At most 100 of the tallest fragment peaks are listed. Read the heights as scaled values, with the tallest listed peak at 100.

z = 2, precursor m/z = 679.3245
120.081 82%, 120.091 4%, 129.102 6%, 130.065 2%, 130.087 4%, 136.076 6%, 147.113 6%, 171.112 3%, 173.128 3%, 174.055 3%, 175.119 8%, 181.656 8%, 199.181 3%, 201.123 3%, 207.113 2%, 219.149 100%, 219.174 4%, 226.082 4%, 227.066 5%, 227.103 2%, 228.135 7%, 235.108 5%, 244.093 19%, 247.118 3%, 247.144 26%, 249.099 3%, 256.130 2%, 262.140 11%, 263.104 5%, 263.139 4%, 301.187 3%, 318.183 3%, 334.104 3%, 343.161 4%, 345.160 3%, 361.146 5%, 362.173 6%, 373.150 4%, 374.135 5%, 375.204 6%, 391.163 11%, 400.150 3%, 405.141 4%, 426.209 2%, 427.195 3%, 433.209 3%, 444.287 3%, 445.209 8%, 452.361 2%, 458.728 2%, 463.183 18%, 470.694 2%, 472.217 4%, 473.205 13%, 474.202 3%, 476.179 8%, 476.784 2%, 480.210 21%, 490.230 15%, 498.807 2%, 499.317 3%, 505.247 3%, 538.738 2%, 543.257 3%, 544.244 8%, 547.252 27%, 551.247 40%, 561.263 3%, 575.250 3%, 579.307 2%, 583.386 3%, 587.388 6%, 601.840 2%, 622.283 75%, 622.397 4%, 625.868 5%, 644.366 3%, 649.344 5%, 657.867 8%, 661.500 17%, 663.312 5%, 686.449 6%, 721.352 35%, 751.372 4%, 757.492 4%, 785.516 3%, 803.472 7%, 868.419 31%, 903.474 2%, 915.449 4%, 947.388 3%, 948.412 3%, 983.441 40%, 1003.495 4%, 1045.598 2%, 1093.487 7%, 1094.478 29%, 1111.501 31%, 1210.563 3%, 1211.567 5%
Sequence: FVQDFVAAW(+31.99)DK [0.90]
PTMs: dioxidation on W9
Elemental formula: C64H88N14O19
Calculated mass: 1356.6350 Da
Matched intensity: 73%
Cleavages seen: 9 of 10
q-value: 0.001
Fragment annotation: 147.113 is y1 +K, 262.140 is y2 +D, 480.210 is y3 +W(+31.99), 551.247 is y4 +A, 622.283 is y5 +A, 721.352 is y6 +V, 868.419 is y7 +F, 983.441 is y8 +D, 1111.501 is y9 +Q, 247.144 is b2 +FV, 375.204 is b3 +Q, 490.230 is b4 +D, 129.102 is y1-18, 130.087 is y1-17, 463.183 is y3-17, 1093.487 is y9-18, 1094.478 is y9-17, 547.252 is y9-18^2, 472.217 is b4-18, 473.205 is b4-17, 219.149 is a2, 171.112 is internal VA, 228.135 is internal VQ, 235.108 is internal DF-28, 244.093 is internal QD, 263.104 is internal DF, 318.183 is internal FVA, 334.104 is internal W(+31.99)D, 343.161 is internal VQD, 362.173 is internal DFV, 391.163 is internal QDF, 405.141 is internal AW(+31.99)D, 433.209 is internal DFVA, 476.179 is internal AAW(+31.99)D, 120.081 is imm(F)

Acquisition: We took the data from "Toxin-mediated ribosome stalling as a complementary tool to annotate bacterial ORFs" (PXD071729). The material is from Mycobacterium tuberculosis H37Rv. Protein digestion was performed with trypsin. Mass spectrometer used: Orbitrap Eclipse.